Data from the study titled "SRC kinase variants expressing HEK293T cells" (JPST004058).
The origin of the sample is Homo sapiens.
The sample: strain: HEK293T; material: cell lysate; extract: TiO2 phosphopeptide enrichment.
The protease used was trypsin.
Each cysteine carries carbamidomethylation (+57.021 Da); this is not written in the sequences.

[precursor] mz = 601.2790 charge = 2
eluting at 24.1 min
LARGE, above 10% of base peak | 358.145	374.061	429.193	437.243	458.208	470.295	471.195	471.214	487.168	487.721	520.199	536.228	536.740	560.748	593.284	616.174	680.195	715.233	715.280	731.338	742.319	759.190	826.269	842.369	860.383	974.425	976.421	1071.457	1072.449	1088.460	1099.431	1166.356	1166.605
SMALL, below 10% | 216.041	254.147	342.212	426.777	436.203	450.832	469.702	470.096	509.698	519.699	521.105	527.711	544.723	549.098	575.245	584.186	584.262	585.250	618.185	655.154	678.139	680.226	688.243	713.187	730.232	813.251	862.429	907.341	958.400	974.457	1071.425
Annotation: y5 = 731.338, y6 +E = 860.383, y7 +N = 974.425, y7++ = 487.721, y8 +N = 1088.460, b4 = 471.214, y4-H2O = 470.295, y6-H2O = 842.369, y8-NH3 = 1071.425, y8-NH3++ = 536.228, b6-NH3 = 826.269, imm. Y(ph) = 216.041
First choice: LNNEY[Phospho]EVIK [high, 99%]
Modifications: phosphorylation on Y5; Formula: C50H81N12O20P; Explained intensity: 41%; Bonds covered: 4 of 8; Species: Homo sapiens; Precursor neutral mass: 1200.543 Da; Order taken from the database: Y5-K9